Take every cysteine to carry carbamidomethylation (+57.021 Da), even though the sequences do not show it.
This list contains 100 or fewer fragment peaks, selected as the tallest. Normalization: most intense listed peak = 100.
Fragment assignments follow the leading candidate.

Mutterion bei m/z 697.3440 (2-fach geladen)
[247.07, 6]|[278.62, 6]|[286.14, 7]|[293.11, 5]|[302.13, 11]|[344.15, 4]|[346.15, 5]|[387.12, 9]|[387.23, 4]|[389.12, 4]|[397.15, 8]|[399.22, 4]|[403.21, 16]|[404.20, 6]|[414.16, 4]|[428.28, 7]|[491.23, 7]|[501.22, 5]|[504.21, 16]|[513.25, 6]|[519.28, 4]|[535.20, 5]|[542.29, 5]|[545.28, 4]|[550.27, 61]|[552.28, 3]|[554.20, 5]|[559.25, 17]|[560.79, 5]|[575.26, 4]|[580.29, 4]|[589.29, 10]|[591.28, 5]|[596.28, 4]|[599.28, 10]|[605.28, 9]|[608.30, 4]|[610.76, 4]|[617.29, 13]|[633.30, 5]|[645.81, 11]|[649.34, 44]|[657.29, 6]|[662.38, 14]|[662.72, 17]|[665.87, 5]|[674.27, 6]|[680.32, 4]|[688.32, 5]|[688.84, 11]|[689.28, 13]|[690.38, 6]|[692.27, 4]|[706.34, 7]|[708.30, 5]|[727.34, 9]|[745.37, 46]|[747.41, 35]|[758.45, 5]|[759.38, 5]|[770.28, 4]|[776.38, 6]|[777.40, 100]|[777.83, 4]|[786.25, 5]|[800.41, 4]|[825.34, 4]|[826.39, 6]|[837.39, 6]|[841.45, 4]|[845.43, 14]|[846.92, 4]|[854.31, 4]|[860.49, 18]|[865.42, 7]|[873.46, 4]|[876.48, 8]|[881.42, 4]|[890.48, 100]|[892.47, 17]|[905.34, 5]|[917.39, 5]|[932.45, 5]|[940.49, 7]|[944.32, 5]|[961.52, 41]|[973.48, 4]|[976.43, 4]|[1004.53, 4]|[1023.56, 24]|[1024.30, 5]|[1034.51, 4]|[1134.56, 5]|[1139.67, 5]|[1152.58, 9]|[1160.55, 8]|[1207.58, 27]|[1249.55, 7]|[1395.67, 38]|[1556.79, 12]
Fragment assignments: 247.07 = int DM, 302.13 = b3, 504.21 = b5, 550.27 = y5, 589.29 = a6, 599.28 = b6-H2O, 617.29 = b6, 649.34 = y6, 688.84 = prec-NH3(2+), 727.34 = b7-H2O, 777.40 = y7, 873.46 = y8-NH3, 890.48 = y8, 961.52 = y9, 973.48 = b9-H2O, 1207.58 = y11
Rank 1: SVDMALQVFGNGR
Conf.: 99%
Not ruled out: -
PTMs: none
Molecular formula: C59H96N18O19S
Monoisotopic mass: 1392.6820 Da
Error: -6.1 ppm
Explained intensity: 42%
Bonds covered: 7 of 12
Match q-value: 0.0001
Source protein: S-adenosyl-L-methionine-dependent methyltransferase (PDIGIT_LOCUS75, A0A9W4U170)
Protein positions: 397-409
Stretches of unproven order: S1-V2, F9-R13

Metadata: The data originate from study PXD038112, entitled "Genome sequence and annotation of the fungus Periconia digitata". Material from Periconia digitata was analysed. Sample details: strain: Y3 (CNCM I-4278); material: mycelium. The proteins underwent trypsin digestion. MS used: timsTOF Pro.